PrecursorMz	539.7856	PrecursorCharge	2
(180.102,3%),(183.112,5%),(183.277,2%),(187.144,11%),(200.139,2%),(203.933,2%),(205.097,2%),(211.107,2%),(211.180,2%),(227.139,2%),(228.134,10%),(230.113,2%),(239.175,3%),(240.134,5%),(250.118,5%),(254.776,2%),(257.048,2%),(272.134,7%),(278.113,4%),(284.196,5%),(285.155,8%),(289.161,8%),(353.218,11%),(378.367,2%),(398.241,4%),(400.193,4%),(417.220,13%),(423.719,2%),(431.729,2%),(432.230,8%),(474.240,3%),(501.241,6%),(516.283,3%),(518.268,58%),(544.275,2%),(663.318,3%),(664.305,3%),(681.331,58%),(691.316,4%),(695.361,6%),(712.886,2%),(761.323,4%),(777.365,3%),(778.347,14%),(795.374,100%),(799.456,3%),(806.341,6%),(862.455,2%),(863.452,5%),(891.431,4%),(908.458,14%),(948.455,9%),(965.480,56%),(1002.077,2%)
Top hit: LGLNYTQNR
Posterior probability: 0.99
Modified residues: none | Formula: C46H75N15O15 | Theoretical neutral mass: 1077.5567 Da | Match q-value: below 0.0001 | Order not fixed by the main ion series: N8-R9
Marked peaks: 289.16 [y2], 417.22 [y3], 518.27 [y4], 681.33 [y5], 795.37 [y6], 908.46 [y7], 965.48 [y8], 284.20 [b3], 398.24 [b4], 272.13 [y2-NH3], 400.19 [y3-NH3], 501.24 [y4-NH3], 663.32 [y5-H2O], 664.31 [y5-NH3], 777.37 [y6-H2O], 778.35 [y6-NH3], 891.43 [y7-NH3], 948.46 [y8-NH3], 474.24 [y8-H2O++], 544.28 [b5-NH3], 200.14 [internal-LN-CO], 228.13 [internal-LN], 230.11 [internal-TQ], 250.12 [internal-NY-CO], 278.11 [internal-NY], 285.16 [internal-GLN]

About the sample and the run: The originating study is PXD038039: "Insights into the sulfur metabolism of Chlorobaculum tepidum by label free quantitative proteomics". Taxon: Chlorobaculum tepidum TLS. Sample conditions: material: whole cell lysate; time: 40 hours post incubation. Cleavage enzyme: trypsin. The fragmentation method was HCD.